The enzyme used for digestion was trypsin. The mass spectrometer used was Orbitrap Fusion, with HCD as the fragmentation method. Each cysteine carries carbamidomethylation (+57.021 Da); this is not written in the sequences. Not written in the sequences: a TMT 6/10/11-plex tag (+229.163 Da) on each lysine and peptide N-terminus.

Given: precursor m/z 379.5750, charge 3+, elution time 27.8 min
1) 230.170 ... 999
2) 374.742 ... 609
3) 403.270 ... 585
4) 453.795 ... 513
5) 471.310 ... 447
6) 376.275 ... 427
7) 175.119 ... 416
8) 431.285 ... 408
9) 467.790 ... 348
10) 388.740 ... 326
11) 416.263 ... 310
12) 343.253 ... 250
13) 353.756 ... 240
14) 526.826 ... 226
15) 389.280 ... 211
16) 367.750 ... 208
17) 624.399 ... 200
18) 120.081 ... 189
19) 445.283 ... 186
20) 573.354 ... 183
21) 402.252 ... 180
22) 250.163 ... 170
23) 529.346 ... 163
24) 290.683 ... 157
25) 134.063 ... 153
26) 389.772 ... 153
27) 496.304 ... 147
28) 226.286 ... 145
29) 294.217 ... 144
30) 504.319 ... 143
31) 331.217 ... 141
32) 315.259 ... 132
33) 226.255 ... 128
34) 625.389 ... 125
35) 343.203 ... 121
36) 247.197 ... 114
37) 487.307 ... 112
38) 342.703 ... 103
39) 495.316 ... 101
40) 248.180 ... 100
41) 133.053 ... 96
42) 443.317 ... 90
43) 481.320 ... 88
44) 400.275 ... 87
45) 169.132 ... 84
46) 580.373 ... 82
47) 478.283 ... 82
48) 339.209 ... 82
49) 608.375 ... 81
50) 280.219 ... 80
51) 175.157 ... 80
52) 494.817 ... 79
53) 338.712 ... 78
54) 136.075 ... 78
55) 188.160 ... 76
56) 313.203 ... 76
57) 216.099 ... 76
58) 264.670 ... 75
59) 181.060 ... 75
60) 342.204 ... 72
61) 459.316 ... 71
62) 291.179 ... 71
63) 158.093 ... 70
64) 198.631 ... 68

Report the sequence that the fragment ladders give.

Taking the precursor at m/z 379.5750 with its charge of 3+, we get a neutral mass of 1135.703 Da.

From a start of water plus a proton (19.018), the y ions read from the C-terminal end:
y1 175.119: +156.101 = R
y3 416.263: +241.144 = perhaps L/I + Q (order unknown)
y4 529.346: +113.083 = L/I
Whole peptide (MH+) minus the last y ion: 607.36 = a gap, left open

Starting from a proton (1.007), the b series reads from the N-terminus:
b1 343.253: +342.246 = L/I with the terminal +229.16
b2 471.310: +128.057 = Q
b3 608.375: +137.065 = H

Result: LQHL<241.144>R, incomplete where a mass is shown. Read L as L or I.

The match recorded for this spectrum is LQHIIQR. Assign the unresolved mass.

241.144 = IQ (calculated 241.143)
Calculated mass 1135.703 Da; observed 1135.703 Da.

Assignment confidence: high
Assigned peaks: y1-NH3 158.09 | y1 175.12 | tag ion 230.17 | a1 315.26 | b1 343.25 | y3 416.26 | a2 443.32 | b2 471.31 | y4 529.35 | a3 580.37 | b3 608.38